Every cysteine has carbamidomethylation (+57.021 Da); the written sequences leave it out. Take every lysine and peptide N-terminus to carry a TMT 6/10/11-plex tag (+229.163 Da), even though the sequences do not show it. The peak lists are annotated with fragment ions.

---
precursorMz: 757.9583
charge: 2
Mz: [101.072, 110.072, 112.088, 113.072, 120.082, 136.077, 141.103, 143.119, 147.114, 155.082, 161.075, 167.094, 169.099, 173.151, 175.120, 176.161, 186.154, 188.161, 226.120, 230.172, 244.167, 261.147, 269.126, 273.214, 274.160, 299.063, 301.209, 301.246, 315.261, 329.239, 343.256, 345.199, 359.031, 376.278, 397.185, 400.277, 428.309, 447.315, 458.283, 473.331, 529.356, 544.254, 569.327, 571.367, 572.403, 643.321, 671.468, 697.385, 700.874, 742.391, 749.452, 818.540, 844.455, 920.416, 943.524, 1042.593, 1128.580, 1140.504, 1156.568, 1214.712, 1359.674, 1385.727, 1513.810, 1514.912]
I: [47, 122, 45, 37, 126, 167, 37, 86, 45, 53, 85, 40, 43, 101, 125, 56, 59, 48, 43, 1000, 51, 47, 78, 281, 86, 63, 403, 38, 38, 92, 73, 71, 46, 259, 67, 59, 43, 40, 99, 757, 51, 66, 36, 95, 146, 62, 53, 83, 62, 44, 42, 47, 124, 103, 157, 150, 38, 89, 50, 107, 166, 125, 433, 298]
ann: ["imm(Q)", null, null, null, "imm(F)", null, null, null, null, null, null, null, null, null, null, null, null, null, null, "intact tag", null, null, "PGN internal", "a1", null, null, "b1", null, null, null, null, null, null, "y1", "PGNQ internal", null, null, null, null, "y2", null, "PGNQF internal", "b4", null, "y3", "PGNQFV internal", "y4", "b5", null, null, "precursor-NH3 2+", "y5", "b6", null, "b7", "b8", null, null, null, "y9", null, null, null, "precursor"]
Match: APGNQFVVPK [almost certain, 99%]
Formula: C65[13C]8H117N15[15N]2O17 | Intensity explained: 57% | Bonds covered: 7 of 9 | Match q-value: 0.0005 | Precursor neutral mass: 1513.902 Da | Stretches of unproven order: P2-N4

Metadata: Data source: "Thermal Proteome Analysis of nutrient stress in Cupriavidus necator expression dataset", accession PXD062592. The sample analysed here came from Cupriavidus necator H16. Recorded for this sample: strain: H16; material: cells. Peptides were generated by digestion with trypsin. What were the spectra measured on? Q Exactive. The peak lists were processed by MaxQuant, which moves fragments of known charge to their 1+ m/z.